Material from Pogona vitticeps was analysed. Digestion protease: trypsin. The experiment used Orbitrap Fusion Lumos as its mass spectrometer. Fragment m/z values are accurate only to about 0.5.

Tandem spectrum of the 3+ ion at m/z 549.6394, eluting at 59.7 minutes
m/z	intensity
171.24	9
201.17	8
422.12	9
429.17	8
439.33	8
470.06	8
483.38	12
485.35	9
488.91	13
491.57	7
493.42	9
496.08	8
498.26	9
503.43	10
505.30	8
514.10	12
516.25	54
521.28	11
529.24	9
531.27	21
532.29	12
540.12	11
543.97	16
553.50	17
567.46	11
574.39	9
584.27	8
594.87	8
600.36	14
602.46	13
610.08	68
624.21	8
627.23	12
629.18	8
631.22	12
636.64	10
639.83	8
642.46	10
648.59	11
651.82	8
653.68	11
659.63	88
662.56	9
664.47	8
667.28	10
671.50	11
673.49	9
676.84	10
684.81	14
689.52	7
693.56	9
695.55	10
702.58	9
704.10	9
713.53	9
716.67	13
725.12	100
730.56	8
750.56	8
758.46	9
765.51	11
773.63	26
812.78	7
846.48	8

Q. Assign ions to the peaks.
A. 439.33 -> y7^2+; 488.91 -> y8^2+; 553.50 -> y9^2+; 610.08 -> y10^2+; 659.63 -> y11^2+; 725.12 -> y12^2+; 773.63 -> y13^2+; 516.25 -> y13^3+; 429.17 -> b4; 671.50 -> b6 or b12-18^2+; 543.97 -> prec-18^3+

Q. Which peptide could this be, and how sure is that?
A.
1. TPMVLEVGQRFTLR [high, 99%]

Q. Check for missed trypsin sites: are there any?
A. missed=1; after R10.

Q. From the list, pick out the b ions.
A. b4.

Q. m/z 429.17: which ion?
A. m/z 429.17 is labelled b4, which refers to the first 4 residues (TPMV), charge 1+.

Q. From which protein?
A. Elongation factor Tu (TUFM, A0ABM5GSM8), residues 420 to 433.